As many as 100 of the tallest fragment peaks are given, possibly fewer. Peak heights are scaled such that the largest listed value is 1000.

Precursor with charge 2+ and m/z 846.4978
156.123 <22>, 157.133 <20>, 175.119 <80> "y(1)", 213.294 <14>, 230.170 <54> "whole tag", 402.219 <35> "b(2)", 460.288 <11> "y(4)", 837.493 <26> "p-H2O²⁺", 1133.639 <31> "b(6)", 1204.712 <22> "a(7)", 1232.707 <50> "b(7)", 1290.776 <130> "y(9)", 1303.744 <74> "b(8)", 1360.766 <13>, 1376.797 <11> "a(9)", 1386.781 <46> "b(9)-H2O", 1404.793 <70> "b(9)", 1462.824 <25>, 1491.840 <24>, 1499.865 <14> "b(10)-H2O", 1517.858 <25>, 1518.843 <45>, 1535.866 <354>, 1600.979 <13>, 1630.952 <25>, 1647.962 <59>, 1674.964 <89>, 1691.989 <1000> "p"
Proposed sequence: (tmt)-GDK(tmt)LC(cam)TVATLR (99%)
Mods: a TMT 6/10/11-plex tag on the N-terminus, a TMT 6/10/11-plex tag on K3 and carbamidomethylation on C5
Elemental formula: C67[13C]8H132N18[15N]2O21S
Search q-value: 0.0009
Protein match: Albumin (ALB, P02768)
Measured neutral mass: 1690.981 Da
Residues the ladder does not order: G1-D2, K3-T6

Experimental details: The sample was taken from Homo sapiens. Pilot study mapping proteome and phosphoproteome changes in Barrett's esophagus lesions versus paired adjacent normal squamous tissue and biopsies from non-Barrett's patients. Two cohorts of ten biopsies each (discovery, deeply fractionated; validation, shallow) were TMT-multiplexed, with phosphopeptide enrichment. Sample conditions: material: esophageal biopsy; multiplexed: Barrett's esophagus, paired adjacent normal and non-Barrett's control biopsies. The protease here was trypsin. The mass spectrometer used for acquisition was Q Exactive HF-X. The software merged each recognised isotope cluster into one peak at charge 1.